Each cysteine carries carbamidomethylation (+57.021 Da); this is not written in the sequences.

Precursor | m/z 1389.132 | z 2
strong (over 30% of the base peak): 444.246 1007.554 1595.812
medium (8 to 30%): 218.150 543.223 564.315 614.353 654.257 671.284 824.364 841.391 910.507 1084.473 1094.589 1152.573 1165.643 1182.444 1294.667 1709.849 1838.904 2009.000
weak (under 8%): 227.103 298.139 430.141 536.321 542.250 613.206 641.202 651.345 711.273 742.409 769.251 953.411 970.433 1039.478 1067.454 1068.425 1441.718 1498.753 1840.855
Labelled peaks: 218.150 y2, 227.103 internal PE, 298.139 internal PEA, 430.141 b4-H3PO4, 444.246 y4, 543.223 b5-H3PO4, 564.315 internal PPAQGI, 613.206 a5, 614.353 y6, 641.202 b5, 671.284 b6-H3PO4, 742.409 y7, 769.251 b6, 841.391 b8-H3PO4, 910.507 y9, 970.433 b9-H3PO4, 1007.554 y10, 1068.425 b9, 1084.473 b10-H3PO4, 1094.589 y11, 1182.444 b10, 1294.667 y13, 1441.718 y14, 1498.753 y15, 1595.812 y16, 1709.849 y17, 1838.904 y18, 2009.000 y20
Assignment: MDS(+79.97)NIQGIENPGFEASPPAQGIPEAK, firm
PTMs: phosphorylation on S3; Monoisotopic mass: 2776.2415 Da; Cleavages seen: 15 of 25; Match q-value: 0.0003; Protein's organism: Homo sapiens; Order not fixed by the main ion series: M1-I5, G7-I8, E14-A15, P18-A19, G21-I22, P23-E24, A25-K26

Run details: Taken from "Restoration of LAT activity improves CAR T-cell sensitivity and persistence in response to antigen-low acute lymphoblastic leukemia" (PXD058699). Species sampled: Homo sapiens. The sample was digested using trypsin. Data were collected with HCD fragmentation on Q Exactive HF-X.